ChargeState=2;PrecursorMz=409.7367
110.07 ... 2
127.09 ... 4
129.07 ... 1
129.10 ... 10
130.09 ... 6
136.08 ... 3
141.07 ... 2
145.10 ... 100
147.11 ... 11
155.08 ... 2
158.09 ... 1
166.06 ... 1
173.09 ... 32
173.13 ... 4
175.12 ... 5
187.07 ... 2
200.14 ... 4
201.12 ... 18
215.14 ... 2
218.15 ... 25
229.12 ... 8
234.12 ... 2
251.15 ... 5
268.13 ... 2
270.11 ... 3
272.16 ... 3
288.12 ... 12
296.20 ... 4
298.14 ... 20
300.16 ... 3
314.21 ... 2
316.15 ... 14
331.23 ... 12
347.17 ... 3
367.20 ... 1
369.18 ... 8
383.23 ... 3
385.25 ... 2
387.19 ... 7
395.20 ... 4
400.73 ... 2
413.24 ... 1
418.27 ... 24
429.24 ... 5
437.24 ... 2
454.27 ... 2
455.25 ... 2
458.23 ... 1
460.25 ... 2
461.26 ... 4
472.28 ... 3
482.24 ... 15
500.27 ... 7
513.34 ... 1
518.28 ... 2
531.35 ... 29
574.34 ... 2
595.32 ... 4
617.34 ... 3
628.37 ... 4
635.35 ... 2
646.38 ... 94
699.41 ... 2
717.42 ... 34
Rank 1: TADISLAK
Confidence in the match: weak, 50%
Could also be: TADLSLAK, weak, 50%
Precursor neutral mass: 817.459 Da
What each peak is (top candidate): 129.10 y1-H2O | 130.09 y1-NH3 | 145.10 a2 | 147.11 y1 | 155.08 b2-H2O | 173.09 b2 | 187.07 int. AD | 200.14 y2-H2O | 201.12 y2-NH3 | 218.15 y2 | 229.12 int. DI | 270.11 b3-H2O | 272.16 int. SLA | 288.12 b3 | 298.14 int. DIS-H2O | 300.16 int. ADI | 314.21 y3-NH3 | 316.15 int. DIS | 331.23 y3 | 385.25 int. ISLA | 387.19 int. ADIS | 400.73 precursor-H2O 2+ | 418.27 y4 | 429.24 int. DISL | 513.34 y5-H2O | 531.35 y5 | 628.37 y6-H2O | 646.38 y6 | 699.41 y7-H2O | 717.42 y7

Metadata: Species sampled: Homo sapiens. Precursor fragmentation: HCD.